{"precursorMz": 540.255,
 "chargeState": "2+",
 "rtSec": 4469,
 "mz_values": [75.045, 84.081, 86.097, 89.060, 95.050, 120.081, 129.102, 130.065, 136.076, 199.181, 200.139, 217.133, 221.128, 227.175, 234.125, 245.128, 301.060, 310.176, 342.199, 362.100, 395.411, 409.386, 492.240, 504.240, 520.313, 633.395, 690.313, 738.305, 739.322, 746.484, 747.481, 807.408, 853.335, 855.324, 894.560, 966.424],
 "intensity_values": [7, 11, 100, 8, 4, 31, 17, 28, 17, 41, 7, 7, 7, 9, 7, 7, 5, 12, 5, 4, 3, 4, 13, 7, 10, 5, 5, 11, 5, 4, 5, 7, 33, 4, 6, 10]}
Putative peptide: LLDMDWMR, probability 95%
PTMs: none | Formula: C47H74N12O13S2 | Calculated mass: 1078.4940 Da | Share of listed intensity explained: 49% | Cleavages seen: 4 of 7 | Organism: Plasmodium falciparum | Order taken from the database: M4-D5, W6-R8
Fragment annotation: 86.097 is immonium L/I | 199.181 is a(2) | 227.175 is b(2) | 342.199 is b(3) | 362.100 is internal DMD | 492.240 is y(3) | 738.305 is y(5) | 853.335 is y(6) | 966.424 is y(7)

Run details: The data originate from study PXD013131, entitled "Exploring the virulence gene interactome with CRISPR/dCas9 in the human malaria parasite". Source organism: Plasmodium falciparum 3D7. The sample was digested using trypsin. Precursors were fragmented using HCD; instrument: Q Exactive HF-X.